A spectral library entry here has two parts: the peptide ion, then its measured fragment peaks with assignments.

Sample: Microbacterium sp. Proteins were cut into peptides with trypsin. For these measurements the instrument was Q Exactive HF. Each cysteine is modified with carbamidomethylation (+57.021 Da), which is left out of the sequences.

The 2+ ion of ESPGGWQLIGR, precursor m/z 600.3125
84.045 6 immonium E-H2O
84.081 11
86.097 30 immonium L/I
101.071 2 immonium Q
102.055 10 a1
110.072 5
112.087 2 immonium R-NH3
116.071 2
120.081 9
126.055 12
127.087 11 PG-CO internal
129.103 18
136.076 9
147.113 6
155.082 32 PG internal
158.093 5 y1-NH3
159.076 6
159.092 14 immonium W
171.076 20
171.113 2 IG internal
172.108 2
173.092 11
175.119 26 y1
187.071 6
189.087 24 a2
199.072 15 b2-H2O
201.087 15
201.123 5
212.103 23 PGG internal
215.114 6 y2-NH3
217.081 9 b2
232.140 69 y2
232.167 2
316.164 4
345.224 35 y3
353.145 5 b4-H2O
370.187 22
372.163 4
383.193 4
398.182 16 PGGW internal
410.170 5 b5-H2O
415.207 5
458.310 38 y4
492.275 31 y9++
501.241 4
509.216 2
526.238 10 PGGWQ internal
568.357 2
569.341 8 y5-NH3
583.280 2
586.368 48 y5
593.342 6
596.248 7 b6-H2O
639.328 8 PGGWQL internal
686.383 15
752.411 4
756.402 6
772.445 21 y6
799.466 7
829.467 41 y7
886.490 100 y8
896.479 2
983.544 46 y9
999.584 6
Certainty: high

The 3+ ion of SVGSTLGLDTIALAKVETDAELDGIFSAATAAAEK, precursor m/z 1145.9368
244.130 24 b3
258.145 15 y2-H2O
276.156 7 y2
286.140 7 GLD internal
313.148 5 b4-H2O
346.179 13
347.193 27 y3
359.191 5 GSTL internal
361.151 5
378.177 13
379.161 12
383.192 6
396.188 36
414.199 19 b5-H2O
418.231 33 y4
482.260 14
489.263 24 y5
509.271 22
517.295 5 a6
527.282 18 b6-H2O
545.292 6 b6
566.295 6
573.297 5 y6-NH3
584.302 13 b7-H2O
590.314 28 y6
626.317 5 y13++
644.323 6 y7-NH3
661.356 30 y7
697.380 6 b8-H2O
732.387 26 y8
819.421 55 y9
931.477 5 b10
957.494 12
966.488 100 y10
991.519 5
1072.521 7
1079.571 15 y11
1118.608 14
1119.604 14
1136.586 44 y12
1137.598 49 y12 M+1
1138.578 11
1141.609 4 b23-H2O++
1229.644 7
1234.602 5 y13-NH3
1251.624 46 y13
1252.629 48 y13 M+1
1256.635 5
1361.694 5
1364.708 25 y14
1365.709 27 y14 M+1
1446.727 5
1493.740 14 y15
1495.793 5
1527.820 7
1564.775 13 y16
1565.789 18 y16 M+1
1679.815 6 y17
1780.867 5 y18
1781.867 6 y18 M+1
1909.891 6 y19
1910.899 13 y19 M+1
2008.964 6 y20
2009.943 11
Certainty: fairly high